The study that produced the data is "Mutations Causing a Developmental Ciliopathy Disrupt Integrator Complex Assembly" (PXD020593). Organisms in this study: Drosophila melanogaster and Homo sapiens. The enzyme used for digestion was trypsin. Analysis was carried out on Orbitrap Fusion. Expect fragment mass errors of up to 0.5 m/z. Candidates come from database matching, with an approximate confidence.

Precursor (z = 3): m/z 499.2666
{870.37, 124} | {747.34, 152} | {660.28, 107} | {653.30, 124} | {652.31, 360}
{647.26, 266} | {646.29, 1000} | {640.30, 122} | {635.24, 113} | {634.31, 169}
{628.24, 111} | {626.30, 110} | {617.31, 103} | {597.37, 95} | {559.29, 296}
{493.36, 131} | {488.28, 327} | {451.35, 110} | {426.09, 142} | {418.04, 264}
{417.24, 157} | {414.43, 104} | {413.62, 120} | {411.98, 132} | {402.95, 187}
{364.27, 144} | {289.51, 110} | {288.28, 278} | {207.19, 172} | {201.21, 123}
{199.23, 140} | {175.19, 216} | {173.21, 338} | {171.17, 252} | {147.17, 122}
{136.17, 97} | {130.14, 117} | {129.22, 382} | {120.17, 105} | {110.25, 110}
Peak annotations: y(1) = 175.19 | a(2) = 199.23 | y(2) = 288.28 | b(3) = 364.27 | y(3) = 417.24 | b(4) = 451.35 | y(4) = 488.28 | precursor-H2O^3 = 493.36 | y(5) = 559.29 | b(6)-H2O = 634.31 | y(6) = 646.29 | y(6) iso1 = 647.26 | b(6) = 652.31 | b(6) iso1 = 653.30 | y(7) = 747.34
Possible identities:
1. LLHSSNPTSAAELR (prob. 0.99)
Formula: C63H106N20O22 | Monoisotopic mass: 1494.7791 Da | Explained intensity: 51% | Cleavages seen: 10 of 13 | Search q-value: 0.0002 | Protein's organism: Drosophila melanogaster | Neutral mass: 1494.778 Da